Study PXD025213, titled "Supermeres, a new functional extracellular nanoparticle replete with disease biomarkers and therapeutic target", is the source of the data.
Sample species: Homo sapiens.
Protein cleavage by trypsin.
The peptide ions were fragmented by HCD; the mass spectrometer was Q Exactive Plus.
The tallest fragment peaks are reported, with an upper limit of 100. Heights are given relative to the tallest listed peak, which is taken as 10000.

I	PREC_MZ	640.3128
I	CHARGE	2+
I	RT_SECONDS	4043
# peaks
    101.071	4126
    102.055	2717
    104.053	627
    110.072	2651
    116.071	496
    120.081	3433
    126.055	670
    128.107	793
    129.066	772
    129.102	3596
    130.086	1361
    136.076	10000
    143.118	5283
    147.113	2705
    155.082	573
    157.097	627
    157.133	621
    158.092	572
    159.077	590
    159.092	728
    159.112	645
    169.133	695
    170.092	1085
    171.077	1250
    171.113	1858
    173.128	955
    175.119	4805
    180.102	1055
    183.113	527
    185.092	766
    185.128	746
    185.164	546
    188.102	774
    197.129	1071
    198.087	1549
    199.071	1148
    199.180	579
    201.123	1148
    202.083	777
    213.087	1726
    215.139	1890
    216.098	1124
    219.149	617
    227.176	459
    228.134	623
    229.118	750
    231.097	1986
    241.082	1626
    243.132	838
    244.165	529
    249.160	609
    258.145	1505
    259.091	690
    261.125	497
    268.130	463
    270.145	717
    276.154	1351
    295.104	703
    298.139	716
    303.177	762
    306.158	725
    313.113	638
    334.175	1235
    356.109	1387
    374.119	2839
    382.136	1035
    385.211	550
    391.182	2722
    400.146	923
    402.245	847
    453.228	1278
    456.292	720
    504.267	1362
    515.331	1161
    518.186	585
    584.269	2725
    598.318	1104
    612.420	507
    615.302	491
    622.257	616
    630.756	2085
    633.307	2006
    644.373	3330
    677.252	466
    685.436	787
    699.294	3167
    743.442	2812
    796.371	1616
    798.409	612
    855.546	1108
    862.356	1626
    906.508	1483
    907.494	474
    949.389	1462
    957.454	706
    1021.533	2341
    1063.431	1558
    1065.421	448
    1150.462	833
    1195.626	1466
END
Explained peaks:
136.076 Y immonium
175.119 y1
101.071 Q immonium
644.373 y5
374.119 b3
743.442 y6
102.055 a1
1021.533 y8
231.097 a2
241.082 b2-H2O
906.508 y7
356.109 b3-H2O
515.331 y4
402.245 y3
303.177 y2
259.091 b2
158.092 y1-NH3
First choice: [Acetyl]-SEDYVELVQR
Confidence: 0.80
Could also be: another sequence or form, 0.20
Precursor neutral mass: 1278.611 Da